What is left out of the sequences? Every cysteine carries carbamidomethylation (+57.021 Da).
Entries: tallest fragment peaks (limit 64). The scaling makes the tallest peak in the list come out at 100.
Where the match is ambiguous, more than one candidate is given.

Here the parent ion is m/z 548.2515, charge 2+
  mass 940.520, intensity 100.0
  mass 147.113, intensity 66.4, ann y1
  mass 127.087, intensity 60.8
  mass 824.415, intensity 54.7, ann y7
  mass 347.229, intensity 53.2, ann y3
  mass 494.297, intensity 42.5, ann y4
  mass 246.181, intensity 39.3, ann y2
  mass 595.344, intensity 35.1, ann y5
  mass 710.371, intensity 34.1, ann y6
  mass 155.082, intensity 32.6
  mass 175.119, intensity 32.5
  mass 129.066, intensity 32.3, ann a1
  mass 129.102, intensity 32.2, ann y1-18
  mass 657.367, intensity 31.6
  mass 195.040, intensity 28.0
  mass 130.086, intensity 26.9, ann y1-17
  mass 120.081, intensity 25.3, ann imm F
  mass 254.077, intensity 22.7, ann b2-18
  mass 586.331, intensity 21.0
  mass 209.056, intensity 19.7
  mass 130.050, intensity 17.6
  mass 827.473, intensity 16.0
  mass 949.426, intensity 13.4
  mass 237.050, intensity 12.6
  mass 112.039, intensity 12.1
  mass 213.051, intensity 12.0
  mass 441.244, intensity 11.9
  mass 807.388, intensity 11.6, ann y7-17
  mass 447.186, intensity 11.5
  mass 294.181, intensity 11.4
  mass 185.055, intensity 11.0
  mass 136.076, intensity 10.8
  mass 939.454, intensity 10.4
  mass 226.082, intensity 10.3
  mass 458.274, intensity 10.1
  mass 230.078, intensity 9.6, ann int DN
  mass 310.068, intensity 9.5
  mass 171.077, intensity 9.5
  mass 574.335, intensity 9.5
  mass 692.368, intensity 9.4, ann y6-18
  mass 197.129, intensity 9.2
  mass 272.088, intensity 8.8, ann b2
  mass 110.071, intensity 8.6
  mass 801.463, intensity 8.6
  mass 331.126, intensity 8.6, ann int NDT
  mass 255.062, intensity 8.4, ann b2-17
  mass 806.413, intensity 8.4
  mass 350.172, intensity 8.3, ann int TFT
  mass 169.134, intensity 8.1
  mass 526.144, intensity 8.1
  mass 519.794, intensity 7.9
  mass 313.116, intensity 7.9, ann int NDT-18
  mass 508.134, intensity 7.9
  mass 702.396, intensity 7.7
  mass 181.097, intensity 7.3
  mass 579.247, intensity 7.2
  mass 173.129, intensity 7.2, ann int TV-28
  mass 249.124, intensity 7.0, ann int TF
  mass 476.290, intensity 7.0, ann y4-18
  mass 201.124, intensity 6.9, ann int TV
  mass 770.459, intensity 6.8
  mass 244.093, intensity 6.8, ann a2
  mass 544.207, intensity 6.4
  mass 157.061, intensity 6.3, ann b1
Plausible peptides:
1. (+42.01)-NDNDTFTVK [firm]
Calculated monoisotopic mass: 1094.4880 Da
Mass error: +0.4 ppm
Matched intensity: 48%
Bonds covered: 8 of 8

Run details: This sample is of Homo sapiens origin. Recorded for this sample: clinical group: histologically normal; time: adult; material: rectum; extract: SDS-PAGE gel protein fractionation; method: gel fractionation, LTQ Orbitrap Elite; fraction: 05. The protein sample was treated with trypsin for digestion. Fragmentation was done with HCD.